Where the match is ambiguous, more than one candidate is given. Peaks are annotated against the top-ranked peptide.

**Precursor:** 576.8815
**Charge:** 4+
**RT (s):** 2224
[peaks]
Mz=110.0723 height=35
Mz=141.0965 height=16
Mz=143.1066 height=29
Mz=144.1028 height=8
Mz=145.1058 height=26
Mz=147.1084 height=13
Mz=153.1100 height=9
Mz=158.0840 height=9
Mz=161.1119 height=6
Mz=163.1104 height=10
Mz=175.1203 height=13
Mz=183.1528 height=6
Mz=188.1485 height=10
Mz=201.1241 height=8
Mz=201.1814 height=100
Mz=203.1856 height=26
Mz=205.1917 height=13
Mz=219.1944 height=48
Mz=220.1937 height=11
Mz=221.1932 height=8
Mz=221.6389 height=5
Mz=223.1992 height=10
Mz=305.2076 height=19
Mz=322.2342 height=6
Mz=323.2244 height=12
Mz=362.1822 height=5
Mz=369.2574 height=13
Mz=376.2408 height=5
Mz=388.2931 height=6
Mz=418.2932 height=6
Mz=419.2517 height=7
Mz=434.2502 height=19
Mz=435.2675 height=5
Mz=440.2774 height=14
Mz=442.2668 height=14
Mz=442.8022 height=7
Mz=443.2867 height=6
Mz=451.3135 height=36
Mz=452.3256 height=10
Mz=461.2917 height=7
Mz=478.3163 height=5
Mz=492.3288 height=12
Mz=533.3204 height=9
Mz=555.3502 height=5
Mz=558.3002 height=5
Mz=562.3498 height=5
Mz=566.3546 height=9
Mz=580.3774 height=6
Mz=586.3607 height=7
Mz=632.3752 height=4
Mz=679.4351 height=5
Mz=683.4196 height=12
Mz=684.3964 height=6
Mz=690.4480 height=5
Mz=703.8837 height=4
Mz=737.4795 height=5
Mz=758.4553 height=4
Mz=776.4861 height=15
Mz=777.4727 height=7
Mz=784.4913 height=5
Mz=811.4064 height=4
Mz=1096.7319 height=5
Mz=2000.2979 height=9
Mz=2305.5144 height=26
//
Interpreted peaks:
451.3135 → y1+ +K[iTRAQ8plex]
566.3546 → y2+ +D
679.4351 → y3+ +I
776.4861 → y4+ +P
784.4913 → y8++
369.2574 → b1++ +[iTRAQ8plex]-K[iTRAQ8plex]
442.8022 → b2++ +F
492.3288 → b3++ +V
1096.7319 → b4+ +I
Shortlist:
- [iTRAQ8plex]-K[iTRAQ8plex]FVIK[iTRAQ8plex]PIDK[iTRAQ8plex] [0.90]
Mods: an iTRAQ 8-plex tag on the N-terminus, an iTRAQ 8-plex tag on K1, an iTRAQ 8-plex tag on K5 and an iTRAQ 8-plex tag on K9
Calculated monoisotopic mass: 2303.5016 Da
Precursor mass error: -2.0 ppm
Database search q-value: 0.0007
Neutral mass: 2303.497 Da
Order not shown by the fragments: none

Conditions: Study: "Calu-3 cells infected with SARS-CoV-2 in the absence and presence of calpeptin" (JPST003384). The specimen is from Homo sapiens. Sample details: strain: Calu-3; material: cells. The digesting enzyme was trypsin. The measurements were made on TripleTOF 5600.